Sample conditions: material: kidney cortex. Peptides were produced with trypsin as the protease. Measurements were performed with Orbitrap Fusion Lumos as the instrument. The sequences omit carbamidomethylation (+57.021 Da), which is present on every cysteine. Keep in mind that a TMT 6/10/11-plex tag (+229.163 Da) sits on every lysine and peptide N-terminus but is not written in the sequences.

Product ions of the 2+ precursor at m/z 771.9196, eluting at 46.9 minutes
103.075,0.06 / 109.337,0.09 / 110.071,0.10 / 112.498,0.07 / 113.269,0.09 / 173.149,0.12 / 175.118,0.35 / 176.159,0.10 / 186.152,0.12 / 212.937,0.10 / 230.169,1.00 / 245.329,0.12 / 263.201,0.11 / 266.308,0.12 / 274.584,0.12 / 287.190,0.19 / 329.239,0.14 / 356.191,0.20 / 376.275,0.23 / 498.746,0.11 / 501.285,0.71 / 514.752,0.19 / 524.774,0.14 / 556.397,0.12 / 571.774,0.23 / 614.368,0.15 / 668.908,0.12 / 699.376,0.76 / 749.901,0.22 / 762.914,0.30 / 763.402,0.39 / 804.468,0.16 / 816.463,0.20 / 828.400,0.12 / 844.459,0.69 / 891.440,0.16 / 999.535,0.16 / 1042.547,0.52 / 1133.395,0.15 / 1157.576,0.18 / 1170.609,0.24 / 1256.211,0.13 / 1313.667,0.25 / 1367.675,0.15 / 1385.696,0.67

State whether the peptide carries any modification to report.
No, none to report.

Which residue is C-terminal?
Arginine (R)

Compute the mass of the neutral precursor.
1541.825 Da, calculated as (m/z − 1.00728) × 2.

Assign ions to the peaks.
y_1 +R (175.118); y_6 (699.376); y_10 (1157.576); b_1 +G (287.190); b_3 +VD (501.285); b_4 +L (614.368); b_6 +TE (844.459); b_9 +PTQ (1170.609); y_3-NH3 (356.191); a_6 (816.463); precursor-H2O²⁺ (762.914); precursor-NH3²⁺ (763.402); whole tag (230.169)

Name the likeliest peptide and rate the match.
1) GVDLTEPTQPTR, 90%
2) GVDLTEPQTPTR, 10%